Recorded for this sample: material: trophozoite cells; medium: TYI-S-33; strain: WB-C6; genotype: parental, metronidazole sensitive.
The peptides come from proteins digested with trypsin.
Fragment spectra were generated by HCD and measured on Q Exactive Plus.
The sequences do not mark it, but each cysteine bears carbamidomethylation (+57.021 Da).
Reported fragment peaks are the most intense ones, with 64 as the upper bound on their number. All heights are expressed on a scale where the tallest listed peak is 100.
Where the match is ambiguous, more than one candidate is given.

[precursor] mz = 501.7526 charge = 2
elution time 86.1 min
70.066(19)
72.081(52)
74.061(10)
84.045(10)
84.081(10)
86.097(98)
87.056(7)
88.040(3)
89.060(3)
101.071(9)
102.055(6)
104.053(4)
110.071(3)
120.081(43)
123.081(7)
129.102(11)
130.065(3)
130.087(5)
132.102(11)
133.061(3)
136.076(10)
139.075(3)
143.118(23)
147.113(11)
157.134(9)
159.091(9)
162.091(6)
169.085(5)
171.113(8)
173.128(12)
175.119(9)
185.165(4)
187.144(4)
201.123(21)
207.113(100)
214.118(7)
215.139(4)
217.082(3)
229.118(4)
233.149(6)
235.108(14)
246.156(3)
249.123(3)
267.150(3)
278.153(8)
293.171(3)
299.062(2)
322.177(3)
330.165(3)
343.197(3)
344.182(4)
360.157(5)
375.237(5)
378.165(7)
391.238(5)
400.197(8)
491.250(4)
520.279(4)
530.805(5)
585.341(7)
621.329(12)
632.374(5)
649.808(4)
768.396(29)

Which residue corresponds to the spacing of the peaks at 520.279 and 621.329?
Between the peaks lies a gap of 101.050, matching threonine (T), for which the residue mass is 101.048.

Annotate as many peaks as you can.
ion	m/z
y1 +K	147.113
y2 +M	278.153
y3 +L	391.238
y4 +E	520.279
y5 +T	621.329
y6 +F	768.396
b2 +SF	235.108
y1-H2O	129.102
y1-NH3	130.087
a2	207.113
internal-FT	249.123
internal-TEL	344.182
internal-FTE-H2O	360.157
internal-FTE	378.165
internal-FTEL	491.250
imm(T)	74.061
imm(E-H2O)	84.045
imm(K-NH3)	84.081
imm(L/I)	86.097
imm(E)	102.055
imm(M)	104.053
imm(F)	120.081

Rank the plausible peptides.
#1 SFFTELMK (confidence 0.99)

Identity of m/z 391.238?
The m/z 391.238 peak is y3, meaning the last 3 residues (LMK), charge 1+.